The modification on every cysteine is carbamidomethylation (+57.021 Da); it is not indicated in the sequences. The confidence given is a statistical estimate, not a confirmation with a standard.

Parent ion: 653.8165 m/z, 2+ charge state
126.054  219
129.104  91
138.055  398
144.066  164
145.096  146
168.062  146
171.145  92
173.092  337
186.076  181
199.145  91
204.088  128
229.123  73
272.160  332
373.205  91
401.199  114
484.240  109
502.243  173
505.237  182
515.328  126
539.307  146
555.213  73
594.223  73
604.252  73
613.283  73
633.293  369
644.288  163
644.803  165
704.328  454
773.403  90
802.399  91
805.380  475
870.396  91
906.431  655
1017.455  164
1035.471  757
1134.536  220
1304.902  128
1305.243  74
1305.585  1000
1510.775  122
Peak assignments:
505.237 y4
633.293 y5
704.328 y6
805.380 y7
906.431 y8
1035.471 y9
1134.536 y10
173.092 b2
272.160 b3
401.199 b4
502.243 b5
802.399 b8
1017.455 y9-H2O
484.240 b5-H2O
145.096 a2
373.205 a4
644.803 parent-H2O(2+)
Best match: TAVETTAQSENR (confidence 0.99)
Elemental formula: C51H87N17O23
Intensity explained: 56%
Bond coverage: 7 of 11
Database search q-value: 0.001
Species: Ornithodoros moubata
Measured neutral mass: 1305.618 Da

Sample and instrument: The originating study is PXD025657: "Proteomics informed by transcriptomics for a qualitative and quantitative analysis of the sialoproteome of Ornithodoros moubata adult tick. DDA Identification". The sample was taken from Ornithodoros moubata. Recorded for this sample: material: saliva; time: adult. Proteins were subjected to digestion with trypsin. The spectra were recorded on TripleTOF 6600.